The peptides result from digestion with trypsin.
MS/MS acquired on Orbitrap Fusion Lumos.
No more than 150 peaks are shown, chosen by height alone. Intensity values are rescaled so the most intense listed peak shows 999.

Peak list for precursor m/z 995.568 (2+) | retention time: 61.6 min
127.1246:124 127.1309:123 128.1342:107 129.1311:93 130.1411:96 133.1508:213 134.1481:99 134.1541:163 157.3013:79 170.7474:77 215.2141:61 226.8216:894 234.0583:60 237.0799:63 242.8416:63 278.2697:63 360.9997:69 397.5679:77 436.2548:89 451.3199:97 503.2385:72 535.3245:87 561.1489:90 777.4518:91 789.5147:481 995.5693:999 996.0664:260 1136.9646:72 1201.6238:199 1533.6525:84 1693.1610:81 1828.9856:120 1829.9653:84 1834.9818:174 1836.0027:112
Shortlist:
1. [TMTpro]-MVLETGEHPGALK[TMTpro], 90%
Modifications: a TMTpro tag on the N-terminus and a TMTpro tag on K13 | Molecular formula: C76[13C]14H150N18[15N]4O25S | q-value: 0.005 | Measured neutral mass: 1989.121 Da
Identified fragments: 451.32 -> y1+ | 789.51 -> y5+ | 436.25 -> b1+ | 535.32 -> b2+ | 777.45 -> b4+ | 1201.62 -> b8+ | 995.57 -> prec++ | 127.12 -> reporter | 127.13 -> reporter | 128.13 -> reporter | 129.13 -> reporter | 130.14 -> reporter | 133.15 -> reporter | 134.15 -> reporter | 134.15 -> reporter | 996.07 -> prec++ isotope